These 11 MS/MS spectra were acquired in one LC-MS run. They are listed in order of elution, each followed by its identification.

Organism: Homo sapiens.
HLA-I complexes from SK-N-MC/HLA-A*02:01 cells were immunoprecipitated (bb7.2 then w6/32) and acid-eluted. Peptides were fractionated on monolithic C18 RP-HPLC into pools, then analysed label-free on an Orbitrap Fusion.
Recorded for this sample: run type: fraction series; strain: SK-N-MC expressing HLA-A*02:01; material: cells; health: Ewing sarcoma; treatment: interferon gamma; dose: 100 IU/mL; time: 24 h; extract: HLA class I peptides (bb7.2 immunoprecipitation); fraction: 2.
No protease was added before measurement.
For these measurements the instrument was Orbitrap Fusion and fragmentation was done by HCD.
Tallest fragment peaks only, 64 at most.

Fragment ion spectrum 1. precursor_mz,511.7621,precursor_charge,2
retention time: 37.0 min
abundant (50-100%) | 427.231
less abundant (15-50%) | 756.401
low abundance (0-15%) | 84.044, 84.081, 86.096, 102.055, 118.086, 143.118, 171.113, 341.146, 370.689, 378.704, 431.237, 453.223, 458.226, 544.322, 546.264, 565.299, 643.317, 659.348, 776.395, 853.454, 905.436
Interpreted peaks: 118.086 is y1 +V | 458.226 is y4 +PNE | 565.299 is b5 | 776.395 is b7 +PN | 905.436 is b8 +E | 453.223 is b8²⁺ | 84.044 is imm(E-H2O) | 84.081 is imm(K-NH3) | 102.055 is imm(E)
Likeliest peptide: KTFSTPNEV (probable)
Calculated mass: 1021.5080 Da
Organism: Homo sapiens

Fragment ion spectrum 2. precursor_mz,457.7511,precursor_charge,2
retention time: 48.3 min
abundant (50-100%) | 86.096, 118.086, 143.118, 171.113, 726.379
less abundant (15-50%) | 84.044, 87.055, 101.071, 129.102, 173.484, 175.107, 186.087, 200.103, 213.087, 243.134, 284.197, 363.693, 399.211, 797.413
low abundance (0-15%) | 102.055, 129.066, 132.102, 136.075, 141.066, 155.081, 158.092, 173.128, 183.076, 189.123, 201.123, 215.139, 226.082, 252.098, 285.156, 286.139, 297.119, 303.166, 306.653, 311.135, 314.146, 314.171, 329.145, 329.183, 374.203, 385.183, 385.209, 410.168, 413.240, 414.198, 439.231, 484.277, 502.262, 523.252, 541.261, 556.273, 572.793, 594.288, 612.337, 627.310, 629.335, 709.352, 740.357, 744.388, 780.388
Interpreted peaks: 118.086 is y1 +V | 189.123 is y2 +A | 303.166 is y3 +N | 502.262 is y5 +AQ | 744.388 is y7 +IE | 171.113 is b2 +AV | 284.197 is b3 +I | 413.240 is b4 +E | 484.277 is b5 +A | 612.337 is b6 +Q | 726.379 is b7 +N | 797.413 is b8 +A | 285.156 is y3-H2O | 286.139 is y3-NH3 | 414.198 is y4-NH3 | 709.352 is b7-NH3 | 780.388 is b8-NH3 | 143.118 is a2 | 158.092 is int(NA-CO) | 186.087 is int(NA) | 200.103 is int(AQ) | 215.139 is int(IE-CO) | 243.134 is int(IE) | 311.135 is int(EAQ-H2O) | 314.146 is int(AQN) | 314.171 is int(IEA) | 329.145 is int(EAQ) | 385.183 is int(AQNA) | 84.044 is imm(E-H2O) | 86.096 is imm(L/I) | 87.055 is imm(N) | 101.071 is imm(Q) | 102.055 is imm(E)
Likeliest peptide: AVIEAQNAV (secure)
Calculated mass: 913.4869 Da
Organism: Homo sapiens

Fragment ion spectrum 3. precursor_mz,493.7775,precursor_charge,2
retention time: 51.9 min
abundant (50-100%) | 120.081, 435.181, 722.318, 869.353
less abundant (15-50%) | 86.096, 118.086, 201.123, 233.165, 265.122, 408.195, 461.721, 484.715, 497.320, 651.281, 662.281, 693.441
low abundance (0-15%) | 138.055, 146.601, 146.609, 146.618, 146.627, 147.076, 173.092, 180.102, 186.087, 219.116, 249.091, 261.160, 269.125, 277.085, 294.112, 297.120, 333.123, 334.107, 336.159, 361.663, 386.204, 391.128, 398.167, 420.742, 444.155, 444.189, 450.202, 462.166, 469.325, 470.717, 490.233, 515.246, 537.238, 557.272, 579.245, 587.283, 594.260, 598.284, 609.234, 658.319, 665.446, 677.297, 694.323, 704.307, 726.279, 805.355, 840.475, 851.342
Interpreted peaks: 147.076 is y2 +GA | 294.112 is y3 +M(ox) | 490.233 is y5 +PV | 497.320 is b4 | 693.441 is b6 +PV | 840.475 is b7 +M(ox) | 420.742 is b7²⁺ | 469.325 is a4 | 665.446 is a6 | 86.096 is imm(L/I)
Likeliest peptide: RLNLPVM(ox)GA (probable)
Calculated mass: 985.5379 Da
Organism: Homo sapiens

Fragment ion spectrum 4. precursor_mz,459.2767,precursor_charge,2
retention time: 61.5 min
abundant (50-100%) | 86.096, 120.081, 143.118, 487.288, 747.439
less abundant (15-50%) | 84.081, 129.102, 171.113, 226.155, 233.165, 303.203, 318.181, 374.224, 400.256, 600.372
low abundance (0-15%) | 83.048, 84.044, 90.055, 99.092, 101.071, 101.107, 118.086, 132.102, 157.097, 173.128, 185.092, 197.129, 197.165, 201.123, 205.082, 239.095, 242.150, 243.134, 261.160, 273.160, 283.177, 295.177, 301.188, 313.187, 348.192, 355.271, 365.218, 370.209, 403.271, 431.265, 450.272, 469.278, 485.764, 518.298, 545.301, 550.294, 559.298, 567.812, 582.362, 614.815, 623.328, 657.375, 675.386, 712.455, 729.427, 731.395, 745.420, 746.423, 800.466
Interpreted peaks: 118.086 is y1 +V | 303.203 is y3 +KG | 400.256 is y4 +P | 487.288 is y5 +S | 600.372 is y6 +I | 747.439 is y7 +F | 374.224 is y7²⁺ | 171.113 is b2 +GI | 318.181 is b3 +F | 431.265 is b4 +I | 518.298 is b5 +S | 800.466 is b8 +PKG | 157.097 is y2-H2O | 469.278 is y5-H2O | 582.362 is y6-H2O | 729.427 is y7-H2O | 365.218 is y7-H2O²⁺ | 143.118 is a2 | 403.271 is a4 | 450.272 is parent-H2O²⁺ | 173.128 is int(IS-CO) | 185.092 is int(SP) | 201.123 is int(IS) | 226.155 is int(PK) | 233.165 is int(IF-CO) | 261.160 is int(IF) | 283.177 is int(PKG) | 295.177 is int(SPK-H2O) | 313.187 is int(SPK) | 348.192 is int(FIS) | 370.209 is int(SPKG) | 84.081 is imm(K-NH3) | 86.096 is imm(L/I) | 101.107 is imm(K) | 120.081 is imm(F)
Likeliest peptide: GIFISPKGV (secure)
Calculated mass: 916.5382 Da

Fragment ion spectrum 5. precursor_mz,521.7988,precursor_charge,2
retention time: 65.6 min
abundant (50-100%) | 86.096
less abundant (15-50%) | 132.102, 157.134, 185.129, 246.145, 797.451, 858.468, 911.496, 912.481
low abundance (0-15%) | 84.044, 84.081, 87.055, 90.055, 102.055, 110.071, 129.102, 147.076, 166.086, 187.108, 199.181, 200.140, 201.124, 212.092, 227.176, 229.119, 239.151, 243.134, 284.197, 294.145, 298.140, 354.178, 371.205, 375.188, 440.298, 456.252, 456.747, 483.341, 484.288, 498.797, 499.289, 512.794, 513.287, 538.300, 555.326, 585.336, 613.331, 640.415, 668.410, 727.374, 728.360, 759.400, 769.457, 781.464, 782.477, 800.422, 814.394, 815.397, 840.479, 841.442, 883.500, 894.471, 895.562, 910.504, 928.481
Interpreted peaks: 132.102 is y1 +L | 246.145 is y2 +N | 375.188 is y3 +E | 759.400 is y6 +RDL | 858.468 is y7 +V | 185.129 is b2 +AI | 284.197 is b3 +V | 440.298 is b4 +R | 555.326 is b5 +D | 668.410 is b6 +L | 797.451 is b7 +E | 911.496 is b8 +N | 456.252 is b8²⁺ | 229.119 is y2-NH3 | 841.442 is y7-NH3 | 538.300 is b5-NH3 | 894.471 is b8-NH3 | 157.134 is a2 | 640.415 is a6 | 769.457 is a7 | 883.500 is a8 | 512.794 is parent-H2O²⁺ | 513.287 is parent-NH3²⁺ | 243.134 is int(LE) | 371.205 is int(VRD) | 484.288 is int(IVRD) | 84.044 is imm(E-H2O) | 86.096 is imm(L/I) | 87.055 is imm(N) | 102.055 is imm(E)
Likeliest peptide: AIVRDLENL (secure)
Calculated mass: 1041.5819 Da
Organism: Homo sapiens

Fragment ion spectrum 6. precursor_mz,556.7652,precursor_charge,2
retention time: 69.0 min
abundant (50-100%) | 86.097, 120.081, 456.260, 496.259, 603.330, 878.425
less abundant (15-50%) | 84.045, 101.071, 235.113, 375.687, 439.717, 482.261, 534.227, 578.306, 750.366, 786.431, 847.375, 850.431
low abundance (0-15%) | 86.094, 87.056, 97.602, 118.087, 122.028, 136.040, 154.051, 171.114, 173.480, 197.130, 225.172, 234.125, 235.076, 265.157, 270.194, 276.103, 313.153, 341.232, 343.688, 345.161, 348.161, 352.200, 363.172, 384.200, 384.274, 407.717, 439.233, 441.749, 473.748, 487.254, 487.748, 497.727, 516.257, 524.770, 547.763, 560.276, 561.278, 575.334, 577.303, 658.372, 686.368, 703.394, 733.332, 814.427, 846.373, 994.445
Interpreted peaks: 122.028 is y1 +C | 235.113 is y2 +L | 363.172 is y3 +Q | 270.194 is b2 +RL | 341.232 is b3 +A | 456.260 is b4 +D | 603.330 is b5 +F | 750.366 is b6 +M(ox) | 375.687 is b6²⁺ | 878.425 is b7 +Q | 439.717 is b7²⁺ | 496.259 is b8²⁺ +L | 345.161 is y3-H2O | 439.233 is b4-NH3 | 686.368 is b6-CH4SO | 733.332 is b6-NH3 | 814.427 is b7-CH4SO | 487.254 is b8-H2O²⁺ | 487.748 is b8-NH3²⁺ | 575.334 is a5 | 850.431 is a7 | 524.770 is parent-CH4SO²⁺ | 547.763 is parent-H2O²⁺ | 276.103 is int(M(ox)Q) | 84.045 is imm(Q-NH3) | 86.097 is imm(L/I) | 101.071 is imm(Q) | 120.081 is imm(F)
Likeliest peptide: RLADFM(ox)QLC (secure)
Calculated mass: 1111.5154 Da
Organism: Homo sapiens
Apparently also in the isolation window: SM(ox)IGEPTNFV, 2+, precursor 555.76. Ions: 118.087 is y1 | 235.076 is b2 | 265.157 is y2 | 348.161 is b3 | 534.227 is b5 | 577.303 is y5 | 846.373 is b8

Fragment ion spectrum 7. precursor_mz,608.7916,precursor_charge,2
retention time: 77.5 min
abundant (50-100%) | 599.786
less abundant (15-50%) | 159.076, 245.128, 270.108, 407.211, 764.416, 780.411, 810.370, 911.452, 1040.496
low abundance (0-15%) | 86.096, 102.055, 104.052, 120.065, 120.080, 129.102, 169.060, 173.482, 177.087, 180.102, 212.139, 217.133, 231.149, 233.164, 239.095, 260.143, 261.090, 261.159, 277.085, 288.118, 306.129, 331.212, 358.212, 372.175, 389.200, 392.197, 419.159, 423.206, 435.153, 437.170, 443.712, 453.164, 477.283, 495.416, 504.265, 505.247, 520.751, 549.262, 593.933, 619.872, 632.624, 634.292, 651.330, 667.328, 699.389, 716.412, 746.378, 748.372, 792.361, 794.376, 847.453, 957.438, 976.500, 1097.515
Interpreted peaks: 120.065 is y1 +T | 177.087 is y2 +G | 306.129 is y3 +E | 453.164 is y4 +M(ox) | 810.370 is y7 +PFI | 957.438 is y8 +F | 260.143 is b2 +KM | 407.211 is b3 +F | 504.265 is b4 +P | 651.330 is b5 +F | 764.416 is b6 +I | 911.452 is b7 +M(ox) | 1040.496 is b8 +E | 520.751 is b8²⁺ | 1097.515 is b9 +G | 549.262 is b9²⁺ | 102.055 is y1-H2O | 159.076 is y2-H2O | 288.118 is y3-H2O | 435.153 is y4-H2O | 792.361 is y7-H2O | 389.200 is b3-H2O | 847.453 is b7-CH4SO | 976.500 is b8-CH4SO | 599.786 is parent-H2O²⁺ | 217.133 is int(FP-CO) | 233.164 is int(FI-CO) | 245.128 is int(FP) | 261.159 is int(FI) | 277.085 is int(M(ox)E) | 358.212 is int(PFI) | 392.197 is int(FPF) | 505.247 is int(PFIM(ox)) | 634.292 is int(PFIM(ox)E) | 86.096 is imm(L/I) | 104.052 is imm(M) | 120.080 is imm(F)
Likeliest peptide: KMFPFIM(ox)EGT (secure)
Calculated mass: 1215.5668 Da
Organism: Homo sapiens

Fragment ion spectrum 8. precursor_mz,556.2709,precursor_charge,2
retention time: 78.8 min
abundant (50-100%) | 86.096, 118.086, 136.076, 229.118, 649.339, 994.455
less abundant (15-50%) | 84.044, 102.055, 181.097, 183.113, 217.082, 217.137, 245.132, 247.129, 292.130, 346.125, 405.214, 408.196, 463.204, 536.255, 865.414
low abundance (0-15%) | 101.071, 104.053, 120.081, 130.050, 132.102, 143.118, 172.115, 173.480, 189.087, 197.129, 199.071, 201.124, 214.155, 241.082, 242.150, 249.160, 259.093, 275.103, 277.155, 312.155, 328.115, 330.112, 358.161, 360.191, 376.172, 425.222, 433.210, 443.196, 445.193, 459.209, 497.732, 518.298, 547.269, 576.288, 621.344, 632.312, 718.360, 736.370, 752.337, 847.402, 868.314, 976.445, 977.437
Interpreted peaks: 118.086 is y1 +V | 247.129 is y2 +E | 376.172 is y3 +E | 463.204 is y4 +S | 576.288 is y5 +I | 245.132 is b2 +ML | 408.196 is b3 +Y | 536.255 is b4 +Q | 649.339 is b5 +I | 736.370 is b6 +S | 865.414 is b7 +E | 994.455 is b8 +E | 229.118 is y2-H2O | 358.161 is y3-H2O | 445.193 is y4-H2O | 632.312 is b5-NH3 | 718.360 is b6-H2O | 847.402 is b7-H2O | 976.445 is b8-H2O | 977.437 is b8-NH3 | 217.137 is a2 | 621.344 is a5 | 547.269 is parent-H2O²⁺ | 183.113 is int(IS-H2O) | 189.087 is int(SE-CO) | 199.071 is int(SE-H2O) | 201.124 is int(IS) | 214.155 is int(QI-CO) | 217.082 is int(SE) | 241.082 is int(EE-H2O) | 242.150 is int(QI) | 249.160 is int(LY-CO) | 259.093 is int(EE) | 277.155 is int(LY) | 292.130 is int(YQ) | 328.115 is int(SEE-H2O) | 346.125 is int(SEE) | 405.214 is int(LYQ) | 459.209 is int(ISEE) | 518.298 is int(LYQI) | 84.044 is imm(E-H2O) | 86.096 is imm(L/I) | 101.071 is imm(Q) | 102.055 is imm(E) | 104.053 is imm(M) | 136.076 is imm(Y)
Likeliest peptide: MLYQISEEV (secure)
Calculated mass: 1110.5267 Da
Organism: Homo sapiens

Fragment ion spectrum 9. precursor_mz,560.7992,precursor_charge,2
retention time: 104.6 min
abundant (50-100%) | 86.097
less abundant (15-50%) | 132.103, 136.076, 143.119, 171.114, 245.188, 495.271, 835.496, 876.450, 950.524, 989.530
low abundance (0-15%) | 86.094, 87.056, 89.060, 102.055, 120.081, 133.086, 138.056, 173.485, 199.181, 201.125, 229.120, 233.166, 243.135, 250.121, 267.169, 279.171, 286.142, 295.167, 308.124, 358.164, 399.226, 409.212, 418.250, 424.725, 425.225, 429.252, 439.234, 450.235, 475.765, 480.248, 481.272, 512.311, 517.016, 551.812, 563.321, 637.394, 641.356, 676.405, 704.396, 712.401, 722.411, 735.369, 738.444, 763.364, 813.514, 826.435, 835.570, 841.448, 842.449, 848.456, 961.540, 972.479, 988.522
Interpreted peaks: 132.103 is y1 +L | 295.167 is y2 +Y | 409.212 is y3 +N | 480.248 is y4 +A | 171.114 is b2 +GL | 399.226 is b4 +ID | 512.311 is b5 +L | 641.356 is b6 +E | 826.435 is b8 +AN | 972.479 is b9-NH3 | 143.119 is a2 | 201.125 is int(ID-CO) | 229.120 is int(ID) | 243.135 is int(LE) | 358.164 is int(DLE) | 86.097 is imm(L/I) | 87.056 is imm(N) | 102.055 is imm(E) | 136.076 is imm(Y)
Likeliest peptide: GLIDLEANYL (secure)
Calculated mass: 1119.5812 Da
Organism: Homo sapiens

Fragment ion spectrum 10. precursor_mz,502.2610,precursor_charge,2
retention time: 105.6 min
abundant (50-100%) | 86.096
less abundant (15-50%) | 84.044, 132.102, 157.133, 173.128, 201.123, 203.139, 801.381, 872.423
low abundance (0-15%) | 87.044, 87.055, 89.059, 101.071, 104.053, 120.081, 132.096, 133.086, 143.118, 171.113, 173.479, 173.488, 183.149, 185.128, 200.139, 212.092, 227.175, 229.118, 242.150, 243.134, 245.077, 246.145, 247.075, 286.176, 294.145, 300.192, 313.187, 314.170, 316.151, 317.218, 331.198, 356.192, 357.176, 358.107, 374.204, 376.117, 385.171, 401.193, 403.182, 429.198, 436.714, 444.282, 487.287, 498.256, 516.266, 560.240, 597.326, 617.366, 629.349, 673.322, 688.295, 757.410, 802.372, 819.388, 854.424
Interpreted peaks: 132.102 is y1 +L | 203.139 is y2 +A | 331.198 is y3 +Q | 444.282 is y4 +L | 819.388 is y7 +EDM | 185.128 is b2 +AL | 314.170 is b3 +E | 429.198 is b4 +D | 560.240 is b5 +M | 673.322 is b6 +L | 801.381 is b7 +Q | 872.423 is b8 +A | 313.187 is y3-H2O | 802.372 is y7-NH3 | 157.133 is a2 | 286.176 is a3 | 242.150 is int(LQ) | 243.134 is int(LE) | 245.077 is int(ED) | 247.075 is int(DM) | 358.107 is int(EDM-H2O) | 376.117 is int(EDM) | 84.044 is imm(E-H2O) | 86.096 is imm(L/I) | 101.071 is imm(Q) | 104.053 is imm(M)
Likeliest peptide: ALEDMLQAL (secure)
Calculated mass: 1002.5056 Da
Organism: Homo sapiens

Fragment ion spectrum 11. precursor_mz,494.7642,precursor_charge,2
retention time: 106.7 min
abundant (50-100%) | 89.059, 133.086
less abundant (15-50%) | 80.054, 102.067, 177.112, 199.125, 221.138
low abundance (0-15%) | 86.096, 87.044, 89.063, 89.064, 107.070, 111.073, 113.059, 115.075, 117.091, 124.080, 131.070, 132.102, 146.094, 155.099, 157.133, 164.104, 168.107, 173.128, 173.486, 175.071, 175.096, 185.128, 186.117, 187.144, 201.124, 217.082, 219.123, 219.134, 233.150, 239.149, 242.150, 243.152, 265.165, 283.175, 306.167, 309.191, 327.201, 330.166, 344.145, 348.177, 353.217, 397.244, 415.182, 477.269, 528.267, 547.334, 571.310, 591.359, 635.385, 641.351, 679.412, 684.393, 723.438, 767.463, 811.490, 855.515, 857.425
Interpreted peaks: 132.102 is y1 +L | 233.150 is y2 +T | 348.177 is y3 +D | 185.128 is b2 +AL | 415.182 is b4 +DD | 528.267 is b5 +L | 641.351 is b6 +I | 857.425 is b8 +DT | 330.166 is y3-H2O | 157.133 is a2 | 86.096 is imm(L/I)
Likeliest peptide: ALDDLIDTL (probable)
Calculated mass: 987.5124 Da
Organism: Homo sapiens